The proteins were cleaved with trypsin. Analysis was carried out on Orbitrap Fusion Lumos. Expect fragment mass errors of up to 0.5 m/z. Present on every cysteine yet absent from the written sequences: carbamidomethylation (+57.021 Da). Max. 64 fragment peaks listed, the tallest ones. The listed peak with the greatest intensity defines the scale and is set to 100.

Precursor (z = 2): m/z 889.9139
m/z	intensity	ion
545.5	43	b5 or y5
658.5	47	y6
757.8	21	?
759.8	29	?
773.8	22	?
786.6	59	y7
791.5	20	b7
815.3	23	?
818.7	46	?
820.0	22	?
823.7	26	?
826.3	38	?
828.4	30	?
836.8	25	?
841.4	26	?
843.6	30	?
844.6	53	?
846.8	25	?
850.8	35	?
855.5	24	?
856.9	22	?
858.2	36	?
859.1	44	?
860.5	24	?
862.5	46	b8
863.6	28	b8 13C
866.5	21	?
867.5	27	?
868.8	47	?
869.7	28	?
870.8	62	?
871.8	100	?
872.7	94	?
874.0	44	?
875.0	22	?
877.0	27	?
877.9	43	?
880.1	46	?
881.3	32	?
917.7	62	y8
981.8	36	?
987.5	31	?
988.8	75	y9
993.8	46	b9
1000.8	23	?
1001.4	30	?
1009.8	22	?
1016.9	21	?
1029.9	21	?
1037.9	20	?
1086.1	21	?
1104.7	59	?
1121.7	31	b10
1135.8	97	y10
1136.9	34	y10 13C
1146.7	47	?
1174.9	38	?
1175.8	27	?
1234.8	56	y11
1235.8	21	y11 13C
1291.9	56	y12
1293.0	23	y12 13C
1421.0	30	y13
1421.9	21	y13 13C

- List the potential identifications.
  #1 GWDEGVM[+15.9949]AMQLGEIAR: 98%

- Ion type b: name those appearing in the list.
  b7, b8, b9 and b10.

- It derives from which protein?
  peptidylprolyl isomerase (SELMODRAFT_185086, D8T3M6), residues 62 to 77 (not unique: other genes encoding it, 1).

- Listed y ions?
  y6, y7, y8, y9, y10, y11, y12 and y13.

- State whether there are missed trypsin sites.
  None were missed.